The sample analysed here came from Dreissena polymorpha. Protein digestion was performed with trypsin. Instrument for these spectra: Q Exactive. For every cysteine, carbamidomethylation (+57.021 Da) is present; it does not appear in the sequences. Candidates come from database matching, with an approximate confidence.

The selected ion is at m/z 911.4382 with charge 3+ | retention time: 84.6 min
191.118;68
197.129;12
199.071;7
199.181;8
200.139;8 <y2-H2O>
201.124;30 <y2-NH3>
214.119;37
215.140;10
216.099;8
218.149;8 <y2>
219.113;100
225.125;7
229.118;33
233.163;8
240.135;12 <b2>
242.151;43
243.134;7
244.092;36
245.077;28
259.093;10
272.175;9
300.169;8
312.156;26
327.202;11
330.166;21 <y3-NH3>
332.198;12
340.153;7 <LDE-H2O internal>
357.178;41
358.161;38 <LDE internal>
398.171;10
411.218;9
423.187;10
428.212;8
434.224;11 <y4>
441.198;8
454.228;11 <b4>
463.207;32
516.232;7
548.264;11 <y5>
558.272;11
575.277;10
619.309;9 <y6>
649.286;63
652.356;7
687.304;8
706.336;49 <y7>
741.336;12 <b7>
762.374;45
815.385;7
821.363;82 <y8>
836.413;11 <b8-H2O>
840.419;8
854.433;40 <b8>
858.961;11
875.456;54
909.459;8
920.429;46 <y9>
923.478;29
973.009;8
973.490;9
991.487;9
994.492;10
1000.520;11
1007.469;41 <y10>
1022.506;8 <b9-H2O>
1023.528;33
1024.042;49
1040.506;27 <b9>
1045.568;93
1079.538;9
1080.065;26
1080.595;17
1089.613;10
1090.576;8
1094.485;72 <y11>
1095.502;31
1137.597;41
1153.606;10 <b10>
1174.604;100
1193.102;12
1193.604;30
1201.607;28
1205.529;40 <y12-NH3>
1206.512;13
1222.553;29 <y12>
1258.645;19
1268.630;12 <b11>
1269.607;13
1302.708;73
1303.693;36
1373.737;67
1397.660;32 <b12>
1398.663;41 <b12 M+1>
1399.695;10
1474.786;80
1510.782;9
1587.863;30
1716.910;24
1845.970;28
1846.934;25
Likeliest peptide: (-17.03)-QKVDSAELWLDEIQSSVDSANSEAK, probability 0.99
Mods: cyclisation to pyroglutamate on the N-terminus
Formula: C116H182N30O46
Monoisotopic mass: 2731.2824 Da
Share of listed intensity explained: 28%
Cleavages seen: 18 of 24
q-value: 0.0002
Protein match: Ras GTPase-activating-like protein IQGAP1 (DPMN_106592, A0A9D4K591)
Protein positions: 716-740
Order not fixed by the main ion series: Q1-K2, V3-D4, S5-E7, S22-E23, A24-K25
Likely co-fragmented peptide: FAIQDITVEELTAKEGLLLWCQR (3+, m/z 911.81): b2 = 219.113, b3 = 332.198, y3 = 463.207, y4 = 649.286, y5 = 762.374, y6 = 875.456, y9 = 1174.604, y11 = 1373.737, y12 = 1474.786, y13 = 1587.863, y14 = 1716.910